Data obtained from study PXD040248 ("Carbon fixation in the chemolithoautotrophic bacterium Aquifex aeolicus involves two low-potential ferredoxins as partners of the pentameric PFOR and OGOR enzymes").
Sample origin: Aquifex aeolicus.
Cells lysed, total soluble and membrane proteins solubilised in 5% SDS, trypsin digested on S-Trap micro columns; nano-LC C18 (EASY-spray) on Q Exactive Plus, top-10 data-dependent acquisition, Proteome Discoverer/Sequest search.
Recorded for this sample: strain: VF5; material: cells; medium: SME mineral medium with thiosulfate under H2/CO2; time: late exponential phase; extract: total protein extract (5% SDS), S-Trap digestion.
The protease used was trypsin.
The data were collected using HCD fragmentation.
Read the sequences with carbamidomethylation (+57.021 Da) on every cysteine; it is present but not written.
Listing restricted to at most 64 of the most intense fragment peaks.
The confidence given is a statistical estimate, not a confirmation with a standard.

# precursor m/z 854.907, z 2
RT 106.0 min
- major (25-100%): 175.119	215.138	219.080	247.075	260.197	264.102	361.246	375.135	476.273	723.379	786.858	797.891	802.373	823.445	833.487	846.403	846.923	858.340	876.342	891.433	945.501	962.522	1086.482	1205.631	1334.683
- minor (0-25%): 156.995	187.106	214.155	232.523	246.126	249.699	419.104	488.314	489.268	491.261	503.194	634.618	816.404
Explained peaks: 833.487 = y7+, 1334.683 = y11+, 876.342 = b7+, 375.135 = b3+, 219.080 = a2+, 962.522 = y8+, 247.075 = b2+, 846.403 = prec-NH3++, 260.197 = y2+, 361.246 = y3+, 858.340 = b7-H2O+, 1086.482 = b9+, 945.501 = y8-NH3+, 1205.631 = y10+, 215.138 = internal TL, 476.273 = y4+
Potential peptides:
* DMQEDKEPLFDTLK (almost certain)
Modifications: none
Matched intensity: 56%
Backbone bonds with an ion: 9 of 13
Source protein: Argininosuccinate lyase (argH, O67383)